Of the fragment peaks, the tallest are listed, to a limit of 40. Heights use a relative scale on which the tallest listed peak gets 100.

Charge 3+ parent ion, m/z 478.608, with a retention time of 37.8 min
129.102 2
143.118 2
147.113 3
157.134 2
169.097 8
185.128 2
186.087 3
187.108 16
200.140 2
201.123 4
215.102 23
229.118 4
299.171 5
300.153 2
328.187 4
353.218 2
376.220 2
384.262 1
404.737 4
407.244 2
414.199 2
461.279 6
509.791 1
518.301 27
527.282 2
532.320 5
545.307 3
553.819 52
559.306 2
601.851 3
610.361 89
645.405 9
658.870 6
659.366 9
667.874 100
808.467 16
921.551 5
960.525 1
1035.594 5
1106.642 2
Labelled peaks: 129.102 is y1-H2O; 147.113 is y1; 157.134 is internal LA-CO; 185.128 is internal LA; 186.087 is internal AN; 187.108 is a2; 200.140 is y2-H2O; 201.123 is y2-NH3; 215.102 is b2; 229.118 is internal DL; 299.171 is internal LAN; 300.153 is internal DLA; 328.187 is b3; 376.220 is y4; 404.737 is y7^2; 407.244 is y11^3; 414.199 is internal DLAN; 461.279 is y8^2; 509.791 is y9-NH3^2; 518.301 is y9^2; 532.320 is y5; 545.307 is y10-NH3^2; 553.819 is y10^2; 601.851 is y11-NH3^2; 610.361 is y11^2; 645.405 is y6; 658.870 is y12-H2O^2; 659.366 is y12-NH3^2; 667.874 is y12^2; 808.467 is y7; 921.551 is y8; 1035.594 is y9
ID: VDLANLYIRTGAK - 0.99
Modifications: none | Elemental formula: C64H108N18O19 | Calculated mass: 1432.8038 Da | Intensity explained: 95% | Backbone bonds with an ion: 10 of 12 | Observed mass: 1432.802 Da | Residues whose order the peaks leave open: T10-A12

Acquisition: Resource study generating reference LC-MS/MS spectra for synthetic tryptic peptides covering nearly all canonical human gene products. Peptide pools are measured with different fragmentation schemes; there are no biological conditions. Experimental condition: run type: standard. The data were collected using HCD fragmentation. The sample consists of synthetic peptides.